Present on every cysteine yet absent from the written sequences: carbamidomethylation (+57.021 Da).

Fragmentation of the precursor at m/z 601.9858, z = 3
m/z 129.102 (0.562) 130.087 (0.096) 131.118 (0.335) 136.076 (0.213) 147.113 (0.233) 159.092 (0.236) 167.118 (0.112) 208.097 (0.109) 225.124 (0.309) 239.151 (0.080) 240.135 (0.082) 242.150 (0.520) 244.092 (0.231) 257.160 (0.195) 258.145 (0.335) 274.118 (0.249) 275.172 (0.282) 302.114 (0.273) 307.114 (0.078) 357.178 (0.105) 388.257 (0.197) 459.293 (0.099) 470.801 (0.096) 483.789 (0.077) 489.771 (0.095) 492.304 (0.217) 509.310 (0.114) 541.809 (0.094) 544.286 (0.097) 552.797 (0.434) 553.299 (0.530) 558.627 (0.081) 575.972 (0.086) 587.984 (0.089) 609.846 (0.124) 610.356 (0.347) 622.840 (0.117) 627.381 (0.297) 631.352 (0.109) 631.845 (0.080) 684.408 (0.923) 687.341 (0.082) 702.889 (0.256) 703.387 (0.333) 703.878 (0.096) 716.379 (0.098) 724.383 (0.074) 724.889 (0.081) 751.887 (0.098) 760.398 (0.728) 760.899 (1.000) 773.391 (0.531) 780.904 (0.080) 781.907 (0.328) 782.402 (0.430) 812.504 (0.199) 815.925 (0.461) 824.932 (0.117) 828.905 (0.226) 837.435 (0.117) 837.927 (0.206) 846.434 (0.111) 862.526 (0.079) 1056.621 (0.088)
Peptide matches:
* IQDWYDK(carb)KGPAAIQK (more likely than not)
* (carb)-IQDWYDKKGPAAIQK (less likely)
Assignments, assuming the first:
m/z 129.102 (0.562)[y1-H2O] 130.087 (0.096)[y1-NH3] 131.118 (0.335)[n/a] 136.076 (0.213)[immonium Y] 147.113 (0.233)[y1] 159.092 (0.236)[immonium W] 167.118 (0.112)[n/a] 208.097 (0.109)[n/a] 225.124 (0.309)[b2-NH3] 239.151 (0.080)[n/a] 240.135 (0.082)[internal PAA] 242.150 (0.520)[b2] 244.092 (0.231)[internal QD] 257.160 (0.195)[y2-H2O] 258.145 (0.335)[y2-NH3] 274.118 (0.249)[internal DW-CO] 275.172 (0.282)[y2] 302.114 (0.273)[internal DW] 307.114 (0.078)[n/a] 357.178 (0.105)[b3] 388.257 (0.197)[y3] 459.293 (0.099)[y4] 470.801 (0.096)[n/a] 483.789 (0.077)[y9-NH3^2+] 489.771 (0.095)[n/a] 492.304 (0.217)[y9^2+] 509.310 (0.114)[n/a] 541.809 (0.094)[n/a] 544.286 (0.097)[n/a] 552.797 (0.434)[n/a] 553.299 (0.530)[n/a] 558.627 (0.081)[n/a] 575.972 (0.086)[n/a] 587.984 (0.089)[n/a] 609.846 (0.124)[n/a] 610.356 (0.347)[y6-NH3] 622.840 (0.117)[y11-NH3^2+] 627.381 (0.297)[y6] 631.352 (0.109)[y11^2+] 631.845 (0.080)[n/a] 684.408 (0.923)[y7] 687.341 (0.082)[n/a] 702.889 (0.256)[n/a] 703.387 (0.333)[n/a] 703.878 (0.096)[n/a] 716.379 (0.098)[n/a] 724.383 (0.074)[y12^2+] 724.889 (0.081)[y12^2+ 13C] 751.887 (0.098)[n/a] 760.398 (0.728)[n/a] 760.899 (1.000)[n/a] 773.391 (0.531)[y13-NH3^2+] 780.904 (0.080)[n/a] 781.907 (0.328)[y13^2+] 782.402 (0.430)[y13^2+ 13C] 812.504 (0.199)[y8] 815.925 (0.461)[n/a] 824.932 (0.117)[n/a] 828.905 (0.226)[n/a] 837.435 (0.117)[n/a] 837.927 (0.206)[n/a] 846.434 (0.111)[n/a] 862.526 (0.079)[n/a] 1056.621 (0.088)[n/a]

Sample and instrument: Organism(s): Homo sapiens. The enzyme used for digestion was trypsin. The experiment used HCD for fragmentation.